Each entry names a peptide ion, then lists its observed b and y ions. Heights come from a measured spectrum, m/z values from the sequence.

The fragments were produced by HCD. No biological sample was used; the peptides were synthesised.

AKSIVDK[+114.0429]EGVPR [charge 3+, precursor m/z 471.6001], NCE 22
<peaks>
mz: 136.589 height: 2.0 ann: y2^2
mz: 175.119 height: 3.0 ann: y1
mz: 200.139 height: 28.0 ann: b2
mz: 272.172 height: 57.0 ann: y2
mz: 279.156 height: 2.0 ann: y5^2
mz: 287.171 height: 4.0 ann: b3
mz: 371.240 height: 10.0 ann: y3
mz: 400.225 height: 42.0 ann: y6^2
mz: 428.262 height: 100.0 ann: y4
mz: 428.748 height: 13.0 ann: b7^2
mz: 457.738 height: 47.0 ann: y7^2
mz: 493.269 height: 39.0 ann: b8^2
mz: 499.324 height: 28.0 ann: b5
mz: 507.272 height: 30.0 ann: y8^2
mz: 521.780 height: 4.0 ann: b9^2
mz: 557.304 height: 58.0 ann: y5
mz: 563.814 height: 4.0 ann: y9^2
mz: 571.314 height: 20.0 ann: b10^2
mz: 607.330 height: 79.0 ann: y10^2
mz: 614.351 height: 22.0 ann: b6
mz: 671.378 height: 6.0 ann: y11^2
mz: 799.442 height: 5.0 ann: y6
mz: 914.469 height: 9.0 ann: y7
mz: 1013.537 height: 5.0 ann: y8
</peaks>

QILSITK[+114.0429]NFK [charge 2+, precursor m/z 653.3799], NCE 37
<peaks>
mz: 147.113 height: 21.0 ann: y1
mz: 242.150 height: 37.0 ann: b2
mz: 294.181 height: 21.0 ann: y2
mz: 355.234 height: 9.0 ann: b3
mz: 408.224 height: 55.0 ann: y3
mz: 650.362 height: 43.0 ann: y4
mz: 751.410 height: 100.0 ann: y5
mz: 864.494 height: 38.0 ann: y6
mz: 951.526 height: 85.0 ann: y7
mz: 1064.610 height: 71.0 ann: y8
mz: 1177.694 height: 4.0 ann: y9
</peaks>

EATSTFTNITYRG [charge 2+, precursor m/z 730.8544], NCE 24
<peaks>
mz: 201.087 height: 42.0 ann: b2
mz: 302.135 height: 37.0 ann: b3
mz: 389.167 height: 18.0 ann: b4
mz: 496.251 height: 77.0 ann: y4
mz: 536.775 height: 15.0 ann: y9^2
mz: 580.291 height: 9.0 ann: y10^2
mz: 630.815 height: 50.0 ann: y11^2
mz: 637.283 height: 12.0 ann: b6
mz: 666.333 height: 6.0 ann: y12^2
mz: 824.426 height: 100.0 ann: y7
mz: 965.457 height: 5.0 ann: b9
mz: 1072.542 height: 69.0 ann: y9
mz: 1159.574 height: 61.0 ann: y10
mz: 1260.622 height: 27.0 ann: y11
</peaks>

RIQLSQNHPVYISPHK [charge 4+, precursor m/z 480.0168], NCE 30
<peaks>
mz: 147.113 height: 33.0 ann: y1
mz: 199.629 height: 8.0 ann: b3^2
mz: 234.632 height: 5.0 ann: y4^2
mz: 270.192 height: 33.0 ann: b2
mz: 284.172 height: 30.0 ann: y2
mz: 299.687 height: 11.0 ann: b5^2
mz: 381.224 height: 47.0 ann: y3
mz: 398.251 height: 100.0 ann: b3
mz: 468.257 height: 37.0 ann: y4
mz: 470.766 height: 16.0 ann: y8^2
mz: 489.267 height: 20.0 ann: b8^2
mz: 511.335 height: 33.0 ann: b4
mz: 537.794 height: 5.0 ann: b9^2
mz: 539.296 height: 8.0 ann: y9^2
mz: 581.341 height: 17.0 ann: y5
mz: 587.328 height: 60.0 ann: b10^2
mz: 596.317 height: 17.0 ann: y10^2
mz: 598.367 height: 4.0 ann: b5
mz: 660.346 height: 31.0 ann: y11^2
mz: 668.860 height: 53.0 ann: b11^2
mz: 703.862 height: 55.0 ann: y12^2
mz: 725.402 height: 10.0 ann: b12^2
mz: 744.404 height: 20.0 ann: y6
mz: 760.404 height: 16.0 ann: y13^2
mz: 840.469 height: 9.0 ann: b7
mz: 940.525 height: 39.0 ann: y8
mz: 977.528 height: 9.0 ann: b8
</peaks>

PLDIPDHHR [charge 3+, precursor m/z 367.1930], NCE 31
<peaks>
mz: 156.593 height: 2.0 ann: y2^2
mz: 175.119 height: 33.0 ann: y1
mz: 211.144 height: 8.0 ann: b2
mz: 225.122 height: 27.0 ann: y3^2
mz: 282.635 height: 3.0 ann: y4^2
mz: 312.178 height: 27.0 ann: y2
mz: 326.171 height: 31.0 ann: b3
mz: 331.162 height: 65.0 ann: y5^2
mz: 387.704 height: 9.0 ann: y6^2
mz: 439.255 height: 9.0 ann: b4
mz: 445.217 height: 3.0 ann: y7^2
mz: 449.237 height: 49.0 ann: y3
mz: 501.759 height: 3.0 ann: y8^2
mz: 564.264 height: 20.0 ann: y4
mz: 661.316 height: 100.0 ann: y5
mz: 774.401 height: 5.0 ann: y6
mz: 889.427 height: 6.0 ann: y7
</peaks>

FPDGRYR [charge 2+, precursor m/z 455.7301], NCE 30
<peaks>
mz: 175.119 height: 12.0 ann: y1
mz: 245.128 height: 4.0 ann: b2
mz: 276.156 height: 100.0 ann: y4^2
mz: 333.670 height: 18.0 ann: y5^2
mz: 338.182 height: 4.0 ann: y2
mz: 360.155 height: 3.0 ann: b3
mz: 382.196 height: 63.0 ann: y6^2
mz: 551.305 height: 6.0 ann: y4
mz: 573.278 height: 3.0 ann: b5
mz: 666.332 height: 6.0 ann: y5
mz: 736.341 height: 3.0 ann: b6
mz: 763.385 height: 3.0 ann: y6
</peaks>

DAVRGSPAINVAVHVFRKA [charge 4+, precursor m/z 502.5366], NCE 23
<peaks>
mz: 187.071 height: 5.7 ann: b2
mz: 293.651 height: 7.6 ann: b6^2
mz: 342.177 height: 15.1 ann: b7^2
mz: 377.696 height: 17.0 ann: b8^2
mz: 379.227 height: 1.9 ann: y6^2
mz: 380.893 height: 3.8 ann: y10^3
mz: 418.587 height: 15.1 ann: y11^3
mz: 428.761 height: 1.9 ann: y7^2
mz: 434.238 height: 9.4 ann: b9^2
mz: 464.280 height: 24.5 ann: y8^2
mz: 474.617 height: 22.6 ann: y13^3
mz: 491.259 height: 7.6 ann: b10^2
mz: 513.814 height: 22.6 ann: y9^2
mz: 540.793 height: 3.8 ann: b11^2
mz: 570.835 height: 100.0 ann: y10^2
mz: 574.669 height: 1.9 ann: y16^3
mz: 576.312 height: 13.2 ann: b12^2
mz: 586.294 height: 17.0 ann: b6
mz: 607.692 height: 18.9 ann: y17^3
mz: 627.378 height: 37.7 ann: y11^2
mz: 662.896 height: 9.4 ann: y12^2
mz: 711.422 height: 7.6 ann: y13^2
mz: 754.384 height: 43.4 ann: b8
mz: 867.468 height: 3.8 ann: b9
</peaks>

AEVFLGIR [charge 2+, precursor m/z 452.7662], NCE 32
<peaks>
mz: 175.119 height: 18.0 ann: y1
mz: 201.087 height: 89.0 ann: b2
mz: 288.203 height: 3.0 ann: y2
mz: 300.155 height: 15.0 ann: b3
mz: 303.192 height: 2.0 ann: y5^2
mz: 345.224 height: 39.0 ann: y3
mz: 417.248 height: 2.0 ann: y7^2
mz: 447.224 height: 1.0 ann: b4
mz: 458.309 height: 51.0 ann: y4
mz: 605.377 height: 100.0 ann: y5
mz: 704.445 height: 85.0 ann: y6
mz: 833.488 height: 5.0 ann: y7
</peaks>

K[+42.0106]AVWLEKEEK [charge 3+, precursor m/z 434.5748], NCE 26
<peaks>
mz: 147.113 height: 23.0 ann: y1
mz: 171.113 height: 8.0 ann: b3^2
mz: 242.150 height: 42.0 ann: b2
mz: 264.152 height: 8.0 ann: b4^2
mz: 267.150 height: 11.0 ann: y4^2
mz: 276.155 height: 32.0 ann: y2
mz: 331.671 height: 8.0 ann: y5^2
mz: 341.218 height: 50.0 ann: b3
mz: 388.213 height: 10.0 ann: y6^2
mz: 405.198 height: 12.0 ann: y3
mz: 481.253 height: 80.0 ann: y7^2
mz: 513.785 height: 19.0 ann: b8^2
mz: 527.298 height: 32.0 ann: b4
mz: 530.787 height: 94.0 ann: y8^2
mz: 533.293 height: 36.0 ann: y4
mz: 566.306 height: 100.0 ann: y9^2
mz: 640.382 height: 15.0 ann: b5
mz: 662.336 height: 58.0 ann: y5
mz: 769.424 height: 7.0 ann: b6
mz: 775.420 height: 56.0 ann: y6
mz: 961.499 height: 31.0 ann: y7
</peaks>

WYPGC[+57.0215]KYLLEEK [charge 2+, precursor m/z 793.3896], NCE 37
<peaks>
mz: 147.113 height: 56.0 ann: y1
mz: 276.155 height: 66.0 ann: y2
mz: 350.150 height: 15.0 ann: b2
mz: 405.198 height: 34.0 ann: y3
mz: 461.766 height: 3.0 ann: y7^2
mz: 518.282 height: 53.0 ann: y4
mz: 541.781 height: 13.0 ann: y8^2
mz: 570.292 height: 20.0 ann: y9^2
mz: 618.818 height: 100.0 ann: y10^2
mz: 631.366 height: 54.0 ann: y5
mz: 700.350 height: 12.0 ann: y11^2
mz: 794.429 height: 68.0 ann: y6
mz: 922.524 height: 29.0 ann: y7
mz: 1082.555 height: 16.0 ann: y8
mz: 1139.577 height: 40.0 ann: y9
mz: 1236.629 height: 74.0 ann: y10
</peaks>

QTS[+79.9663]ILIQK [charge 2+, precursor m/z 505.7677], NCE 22
<peaks>
mz: 147.113 height: 70.0 ann: y1
mz: 230.114 height: 17.0 ann: b2
mz: 275.171 height: 74.0 ann: y2
mz: 388.255 height: 67.0 ann: y3
mz: 397.112 height: 5.0 ann: b3
mz: 441.738 height: 4.0 ann: y7^2
mz: 501.340 height: 100.0 ann: y4
mz: 614.424 height: 12.0 ann: y5
mz: 623.280 height: 6.0 ann: b5
mz: 736.364 height: 4.0 ann: b6
mz: 781.422 height: 29.0 ann: y6
mz: 882.470 height: 7.0 ann: y7
</peaks>

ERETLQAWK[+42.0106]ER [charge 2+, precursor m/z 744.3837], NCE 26
<peaks>
mz: 175.119 height: 20.0 ann: y1
mz: 286.151 height: 6.0 ann: b2
mz: 304.162 height: 5.0 ann: y2
mz: 415.194 height: 5.0 ann: b3
mz: 474.267 height: 7.0 ann: y3
mz: 592.807 height: 4.0 ann: b9^2
mz: 629.325 height: 2.0 ann: b5
mz: 657.328 height: 1.0 ann: b10^2
mz: 660.346 height: 7.0 ann: y4
mz: 679.862 height: 100.0 ann: y10^2
mz: 731.383 height: 12.0 ann: y5
mz: 757.384 height: 6.0 ann: b6
mz: 828.421 height: 6.0 ann: b7
mz: 859.442 height: 11.0 ann: y6
mz: 972.526 height: 7.0 ann: y7
mz: 1014.500 height: 7.0 ann: b8
mz: 1073.574 height: 10.0 ann: y8
mz: 1184.606 height: 7.0 ann: b9
mz: 1202.616 height: 15.0 ann: y9
mz: 1313.648 height: 18.0 ann: b10
</peaks>